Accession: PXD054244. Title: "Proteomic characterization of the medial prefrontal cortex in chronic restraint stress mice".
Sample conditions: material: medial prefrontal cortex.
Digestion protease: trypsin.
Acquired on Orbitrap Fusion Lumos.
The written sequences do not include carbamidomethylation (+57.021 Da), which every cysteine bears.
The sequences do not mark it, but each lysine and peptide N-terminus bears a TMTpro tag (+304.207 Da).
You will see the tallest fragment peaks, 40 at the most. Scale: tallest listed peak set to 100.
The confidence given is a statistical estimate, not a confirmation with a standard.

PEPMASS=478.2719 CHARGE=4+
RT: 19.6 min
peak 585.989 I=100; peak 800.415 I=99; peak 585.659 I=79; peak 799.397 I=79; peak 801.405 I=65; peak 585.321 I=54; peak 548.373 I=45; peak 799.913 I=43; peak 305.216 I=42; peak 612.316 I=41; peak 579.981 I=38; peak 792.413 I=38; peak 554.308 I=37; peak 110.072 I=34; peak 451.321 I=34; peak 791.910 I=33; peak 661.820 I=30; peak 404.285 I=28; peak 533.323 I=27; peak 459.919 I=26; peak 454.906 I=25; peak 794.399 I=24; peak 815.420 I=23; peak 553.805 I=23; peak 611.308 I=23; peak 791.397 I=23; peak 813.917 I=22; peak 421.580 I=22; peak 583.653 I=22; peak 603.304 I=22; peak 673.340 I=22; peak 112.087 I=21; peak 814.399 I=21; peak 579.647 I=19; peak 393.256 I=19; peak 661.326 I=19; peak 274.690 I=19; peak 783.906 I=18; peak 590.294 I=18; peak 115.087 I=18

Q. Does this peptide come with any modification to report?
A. Nope.

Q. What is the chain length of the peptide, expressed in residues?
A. The peptide is 11 residues long.

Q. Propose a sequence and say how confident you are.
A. VEDREEGSRPK, confident, 99%

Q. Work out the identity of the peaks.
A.
451.321  y_1
548.373  y_2
274.690  y_2^2
553.805  y_7^2
421.580  y_8^3
459.919  y_9^3
404.285  b_1
533.323  b_2
454.906  b_9^3
673.340  b_9-NH3^2
112.087  imm(R-NH3)
305.216  intact tag

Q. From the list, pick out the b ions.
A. b1, b2 and b9.

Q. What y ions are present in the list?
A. y1, y2, y7, y8 and y9.

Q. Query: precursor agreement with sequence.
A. The deviation from the calculated m/z of 478.2701 is +3.7 ppm.